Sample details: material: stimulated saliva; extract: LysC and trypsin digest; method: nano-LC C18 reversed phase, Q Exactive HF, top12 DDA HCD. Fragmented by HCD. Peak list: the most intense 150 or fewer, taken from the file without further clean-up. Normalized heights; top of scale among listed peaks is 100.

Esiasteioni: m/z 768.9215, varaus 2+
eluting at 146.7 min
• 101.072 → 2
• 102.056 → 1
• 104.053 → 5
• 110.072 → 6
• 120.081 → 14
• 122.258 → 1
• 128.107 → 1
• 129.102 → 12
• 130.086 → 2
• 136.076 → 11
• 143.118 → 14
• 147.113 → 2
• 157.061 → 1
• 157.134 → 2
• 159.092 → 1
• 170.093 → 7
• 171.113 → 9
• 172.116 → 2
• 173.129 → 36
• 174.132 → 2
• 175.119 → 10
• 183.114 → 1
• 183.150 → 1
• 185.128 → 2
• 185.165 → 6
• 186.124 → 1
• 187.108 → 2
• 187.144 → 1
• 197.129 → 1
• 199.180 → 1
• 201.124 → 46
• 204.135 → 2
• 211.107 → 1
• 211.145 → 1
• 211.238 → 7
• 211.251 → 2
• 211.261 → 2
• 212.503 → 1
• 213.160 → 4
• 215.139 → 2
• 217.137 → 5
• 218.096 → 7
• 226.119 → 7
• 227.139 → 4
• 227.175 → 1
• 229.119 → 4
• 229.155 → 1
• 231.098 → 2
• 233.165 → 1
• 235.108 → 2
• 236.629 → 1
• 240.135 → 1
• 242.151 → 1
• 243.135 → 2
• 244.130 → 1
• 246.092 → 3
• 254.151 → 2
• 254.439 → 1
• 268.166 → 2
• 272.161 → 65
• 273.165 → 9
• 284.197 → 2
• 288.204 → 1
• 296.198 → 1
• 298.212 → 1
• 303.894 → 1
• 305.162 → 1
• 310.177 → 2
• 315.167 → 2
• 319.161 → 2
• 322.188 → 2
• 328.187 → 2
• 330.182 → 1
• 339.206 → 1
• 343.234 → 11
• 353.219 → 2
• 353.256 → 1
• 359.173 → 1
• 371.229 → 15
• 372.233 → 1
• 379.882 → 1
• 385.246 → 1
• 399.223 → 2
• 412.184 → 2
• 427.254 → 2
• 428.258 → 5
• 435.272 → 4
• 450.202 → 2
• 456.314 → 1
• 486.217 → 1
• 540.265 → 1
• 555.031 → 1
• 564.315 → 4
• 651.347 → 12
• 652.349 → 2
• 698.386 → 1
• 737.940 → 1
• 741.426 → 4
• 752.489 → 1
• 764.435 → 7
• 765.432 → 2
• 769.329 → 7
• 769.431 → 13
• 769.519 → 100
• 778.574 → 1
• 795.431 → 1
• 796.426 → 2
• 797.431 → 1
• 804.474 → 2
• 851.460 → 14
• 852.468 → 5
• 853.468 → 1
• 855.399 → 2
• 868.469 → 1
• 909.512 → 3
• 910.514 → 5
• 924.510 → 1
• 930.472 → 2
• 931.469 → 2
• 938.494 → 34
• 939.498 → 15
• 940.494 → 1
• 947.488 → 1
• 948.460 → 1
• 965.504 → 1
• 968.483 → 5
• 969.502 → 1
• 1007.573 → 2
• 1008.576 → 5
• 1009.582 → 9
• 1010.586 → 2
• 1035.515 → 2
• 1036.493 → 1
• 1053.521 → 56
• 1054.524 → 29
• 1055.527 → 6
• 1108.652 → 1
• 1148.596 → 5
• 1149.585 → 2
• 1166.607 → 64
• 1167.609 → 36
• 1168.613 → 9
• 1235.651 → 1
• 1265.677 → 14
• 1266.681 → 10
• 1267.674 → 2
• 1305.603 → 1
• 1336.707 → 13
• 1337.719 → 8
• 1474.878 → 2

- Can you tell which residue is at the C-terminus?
  The residue is arginine (R).

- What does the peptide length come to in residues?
  14 amino acid residues.

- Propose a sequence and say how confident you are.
  SLAVLDSSLSELFR
Probability: 99%

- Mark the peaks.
  102.056 = imm E, 120.081 = imm F, 143.118 = internal AV-CO, 157.134 = internal LA-CO, 171.113 = internal AV, 172.116 = internal AV iso1, 173.129 = a2, 174.132 = a2 iso1, 175.119 = y1, 183.114 = b2-H2O, 185.128 = internal LA, 185.165 = internal VL-CO, 201.124 = b2, 213.160 = internal VL, 215.139 = internal EL-CO, 229.119 = internal LD, 243.135 = internal EL, 254.151 = b3-H2O, 272.161 = b3, 273.165 = b3 iso1, 284.197 = internal LAV, 305.162 = y2-NH3, 322.188 = y2, 328.187 = internal VLD, 343.234 = a4, 353.219 = b4-H2O, 371.229 = b4, 372.233 = b4 iso1, 399.223 = internal AVLD, 435.272 = y3, 564.315 = y4, 651.347 = y5, 652.349 = y5 iso1, 764.435 = y6, 765.432 = y6 iso1, 851.460 = y7, 852.468 = y7 iso1, 853.468 = y7 iso2, 938.494 = y8, 939.498 = y8 iso1, 940.494 = y8 iso2, 1035.515 = y9-H2O, 1036.493 = y9-NH3, 1053.521 = y9, 1054.524 = y9 iso1, 1055.527 = y9 iso2, 1148.596 = y10-H2O, 1149.585 = y10-NH3, 1166.607 = y10, 1167.609 = y10 iso1, 1168.613 = y10 iso2, 1265.677 = y11, 1266.681 = y11 iso1, 1267.674 = y11 iso2, 1336.707 = y12, 1337.719 = y12 iso1